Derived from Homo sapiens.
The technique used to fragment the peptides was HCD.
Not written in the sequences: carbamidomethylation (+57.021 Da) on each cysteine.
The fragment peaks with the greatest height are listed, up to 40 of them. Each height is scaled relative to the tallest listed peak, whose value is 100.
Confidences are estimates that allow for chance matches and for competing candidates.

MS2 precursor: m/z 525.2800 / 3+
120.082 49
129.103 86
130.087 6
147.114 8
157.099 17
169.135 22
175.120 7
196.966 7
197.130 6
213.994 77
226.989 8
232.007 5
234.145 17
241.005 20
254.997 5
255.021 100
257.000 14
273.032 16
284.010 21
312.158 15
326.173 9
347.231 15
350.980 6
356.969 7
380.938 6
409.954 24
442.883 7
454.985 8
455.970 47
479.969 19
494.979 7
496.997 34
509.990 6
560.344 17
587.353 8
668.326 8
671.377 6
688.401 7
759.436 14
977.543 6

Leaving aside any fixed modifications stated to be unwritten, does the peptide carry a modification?
No reportable modification.

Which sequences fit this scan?
GVDPVEAFAQNVLSK (0.99)

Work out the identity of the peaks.
147.114 [y1]; 234.145 [y2]; 347.231 [y3]; 560.344 [y5]; 688.401 [y6]; 759.436 [y7]; 977.543 [y9]; 157.099 [b2]; 668.326 [b7]; 130.087 [y1-NH3]; 671.377 [y6-NH3]; 129.103 [a2]; 312.158 [internal VDP]; 326.173 [internal PVE]; 120.082 [Imm-F]

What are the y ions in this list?
y1, y2, y3, y5, y6, y7 and y9.